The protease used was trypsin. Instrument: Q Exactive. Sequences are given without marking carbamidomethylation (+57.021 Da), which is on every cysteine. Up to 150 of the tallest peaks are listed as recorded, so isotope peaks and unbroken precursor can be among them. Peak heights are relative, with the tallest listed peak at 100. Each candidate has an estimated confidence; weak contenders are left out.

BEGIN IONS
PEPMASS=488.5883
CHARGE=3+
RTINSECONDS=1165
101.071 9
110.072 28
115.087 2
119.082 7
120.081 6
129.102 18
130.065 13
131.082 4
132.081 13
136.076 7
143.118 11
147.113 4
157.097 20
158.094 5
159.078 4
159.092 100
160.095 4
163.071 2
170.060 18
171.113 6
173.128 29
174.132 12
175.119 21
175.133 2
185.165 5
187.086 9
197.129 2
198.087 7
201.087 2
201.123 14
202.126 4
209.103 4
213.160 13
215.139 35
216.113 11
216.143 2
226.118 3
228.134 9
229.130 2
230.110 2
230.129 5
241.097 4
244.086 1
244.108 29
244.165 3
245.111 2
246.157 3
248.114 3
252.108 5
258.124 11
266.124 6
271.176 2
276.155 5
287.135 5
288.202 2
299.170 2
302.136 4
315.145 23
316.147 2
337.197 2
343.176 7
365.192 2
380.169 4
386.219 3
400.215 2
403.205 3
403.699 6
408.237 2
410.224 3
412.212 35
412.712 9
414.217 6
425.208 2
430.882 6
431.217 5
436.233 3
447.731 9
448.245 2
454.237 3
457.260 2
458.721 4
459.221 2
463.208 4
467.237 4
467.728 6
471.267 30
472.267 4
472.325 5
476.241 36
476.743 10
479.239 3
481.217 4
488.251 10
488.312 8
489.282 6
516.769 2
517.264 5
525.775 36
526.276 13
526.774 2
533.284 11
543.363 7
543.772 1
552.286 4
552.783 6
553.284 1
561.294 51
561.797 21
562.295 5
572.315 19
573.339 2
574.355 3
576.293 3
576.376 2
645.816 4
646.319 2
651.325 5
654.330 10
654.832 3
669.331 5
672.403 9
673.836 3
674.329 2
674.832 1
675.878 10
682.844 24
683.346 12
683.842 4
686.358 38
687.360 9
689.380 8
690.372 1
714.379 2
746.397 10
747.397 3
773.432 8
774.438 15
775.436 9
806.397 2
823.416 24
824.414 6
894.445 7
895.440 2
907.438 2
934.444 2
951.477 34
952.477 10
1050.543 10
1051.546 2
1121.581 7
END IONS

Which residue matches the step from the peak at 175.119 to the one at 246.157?
Gap 71.038: alanine (A), residue mass 71.037.

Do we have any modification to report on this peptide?
None.

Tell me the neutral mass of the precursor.
Neutral mass: 1462.743 Da; formula: (m/z − 1.00728) × 3.

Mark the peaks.
Q immonium 101.071; H immonium 110.072; a2 129.102; int(AV-CO) 143.118; b2 157.097; y1-NH3 158.094; W immonium 159.092; W immonium isotope 160.095; int(AV) 171.113; y1 175.119; int(AH) 209.103; int(GW-CO) 216.113; int(PQ) 226.118; int(AVG) 228.134; y2-NH3 229.130; int(WA-CO) 230.129; int(GW) 244.108; int(GW) isotope 245.111; y2 246.157; int(HN) 252.108; int(WA) 258.124; int(GAH) 266.124; int(AVGA) 299.170; int(GWA) 315.145; int(GWA) isotope 316.147; b3 343.176; int(VGAH) 365.192; int(GAHN) 380.169; a4 386.219; y7-H2O++ 403.205; y7-NH3++ 403.699; y7++ 412.212; y7++ isotope 412.712; b4 414.217; y8++ 447.731; y4-NH3 454.237; y9-H2O++ 467.237; y9-NH3++ 467.728; y4 471.267; y4 isotope 472.267; y9++ 476.241; y9++ isotope 476.743; y10-H2O++ 516.769; y10-NH3++ 517.264; y10++ 525.775; y10++ isotope 526.276; y10++ 2nd isotope 526.774; y11-NH3++ 552.783; y11-NH3++ isotope 553.284; y11++ 561.294; y11++ isotope 561.797; y11++ 2nd isotope 562.295; y5 572.315; y12-NH3++ 645.816; y12-NH3++ isotope 646.319; y12++ 654.330; y12++ isotope 654.832; y6-NH3 669.331; y13-H2O++ 673.836; y13-NH3++ 674.329; y13-NH3++ isotope 674.832; y13++ 682.844; y13++ isotope 683.346; y13++ 2nd isotope 683.842; y6 686.358; y6 isotope 687.360; y7-NH3 806.397; y7 823.416; y7 isotope 824.414; y8 894.445; y9-NH3 934.444; y9 951.477; y9 isotope 952.477; y10 1050.543; y10 isotope 1051.546; y11 1121.581

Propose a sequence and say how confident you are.
VGWAVGAHNTPQAR, 99%